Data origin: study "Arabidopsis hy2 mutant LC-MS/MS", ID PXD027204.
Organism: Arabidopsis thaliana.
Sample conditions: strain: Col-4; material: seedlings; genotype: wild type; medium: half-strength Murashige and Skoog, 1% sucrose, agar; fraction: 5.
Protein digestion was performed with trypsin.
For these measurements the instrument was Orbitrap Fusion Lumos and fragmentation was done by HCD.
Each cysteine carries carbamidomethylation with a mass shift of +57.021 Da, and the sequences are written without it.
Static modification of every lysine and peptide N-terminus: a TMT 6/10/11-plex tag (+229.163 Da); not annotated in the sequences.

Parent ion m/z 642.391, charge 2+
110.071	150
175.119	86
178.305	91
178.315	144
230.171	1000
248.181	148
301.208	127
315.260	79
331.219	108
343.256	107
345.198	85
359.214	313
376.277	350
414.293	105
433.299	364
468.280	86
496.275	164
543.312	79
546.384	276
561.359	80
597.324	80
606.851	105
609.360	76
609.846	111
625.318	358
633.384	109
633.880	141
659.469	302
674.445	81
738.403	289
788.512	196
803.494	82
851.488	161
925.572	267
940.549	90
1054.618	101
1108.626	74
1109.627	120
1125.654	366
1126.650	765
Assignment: EHELLGK
Reliability: 99%
Next best: none found
Chemical formula: C52[13C]8H100N12[15N]2O16 | Monoisotopic mass: 1282.7651 Da | Intensity explained: 60% | Cleavages seen: 6 of 6 | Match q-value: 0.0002 | Observed mass: 1282.767 Da | Order not fixed by the main ion series: none
Assigned peaks:
ion	m/z
immonium H	110.071
whole tag	230.171
a1	331.219
b1	359.214
y1	376.277
y2	433.299
a2	468.280
b2	496.275
y3	546.384
a3	597.324
b3	625.318
p-H2O++	633.384
p-NH3++	633.880
y4	659.469
b4	738.403
y5	788.512
b5	851.488
y6	925.572
Probably mixed in: LHELANK [z=2] - y3 561.359, b3 609.360, y4 674.445, y6 940.549